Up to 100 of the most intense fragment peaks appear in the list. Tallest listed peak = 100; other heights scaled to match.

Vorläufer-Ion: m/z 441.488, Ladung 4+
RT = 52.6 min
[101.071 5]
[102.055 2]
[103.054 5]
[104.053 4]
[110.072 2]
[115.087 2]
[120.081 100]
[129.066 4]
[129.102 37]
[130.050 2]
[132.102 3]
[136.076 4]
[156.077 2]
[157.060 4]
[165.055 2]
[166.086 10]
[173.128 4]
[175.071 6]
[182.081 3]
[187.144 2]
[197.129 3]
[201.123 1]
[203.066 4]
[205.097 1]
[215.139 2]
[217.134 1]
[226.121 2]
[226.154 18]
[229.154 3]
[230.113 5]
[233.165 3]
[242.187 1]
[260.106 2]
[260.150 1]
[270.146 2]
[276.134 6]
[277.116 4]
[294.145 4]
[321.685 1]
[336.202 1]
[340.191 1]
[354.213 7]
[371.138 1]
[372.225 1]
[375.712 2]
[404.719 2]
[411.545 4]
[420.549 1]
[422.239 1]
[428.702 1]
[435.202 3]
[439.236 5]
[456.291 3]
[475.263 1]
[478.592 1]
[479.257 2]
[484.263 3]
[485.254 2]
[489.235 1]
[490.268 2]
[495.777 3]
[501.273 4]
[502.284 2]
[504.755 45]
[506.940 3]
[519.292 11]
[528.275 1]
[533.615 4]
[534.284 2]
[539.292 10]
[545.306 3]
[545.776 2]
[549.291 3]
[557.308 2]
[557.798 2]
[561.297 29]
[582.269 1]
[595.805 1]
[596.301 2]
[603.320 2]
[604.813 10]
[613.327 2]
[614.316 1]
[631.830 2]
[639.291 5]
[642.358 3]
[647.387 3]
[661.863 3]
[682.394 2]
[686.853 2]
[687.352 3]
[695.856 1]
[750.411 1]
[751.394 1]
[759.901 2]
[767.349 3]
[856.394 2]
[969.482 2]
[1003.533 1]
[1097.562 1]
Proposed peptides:
  FPKQMQENLKPKQF (confidence 99%)
Molecular formula: C81H127N21O21S; Calculated mass: 1761.9236 Da; Share of listed intensity explained: 39%; Cleavages seen: 10 of 13; Neutral mass: 1761.923 Da; Stretches of unproven order: M5-Q6, E7-L9
Annotation:
101.071: imm Q
102.055: imm E
104.053: imm M
120.081: imm F
166.086: y1
217.134: a2
260.150: y4(2+)
276.134: y2-H2O
277.116: y2-NH3
294.145: y2
354.213: internal PKQ
372.225: y6-NH3(2+)
404.719: y13(4+)
422.239: y3
485.254: internal PKQM
502.284: y8(2+)
506.940: y12(3+)
519.292: y4
539.292: y13(3+)
557.308: y9-H2O(2+)
557.798: y9-NH3(2+)
614.316: b5-H2O
631.830: y10(2+)
647.387: y5
686.853: y11-H2O(2+)
687.352: y11-NH3(2+)
695.856: y11(2+)
751.394: y12-NH3(2+)
759.901: y12(2+)

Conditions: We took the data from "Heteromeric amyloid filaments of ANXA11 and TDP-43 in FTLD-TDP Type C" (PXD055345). Organism of origin: Homo sapiens. The sample: material: prefrontal cortex, sarkosyl-insoluble filament extract; clinical group: FTLD-TDP type C; extract: sarkosyl-insoluble, chymotrypsin digest; fraction: 2. Digestion enzyme: chymotrypsin. Data were collected with HCD fragmentation on Q Exactive Plus.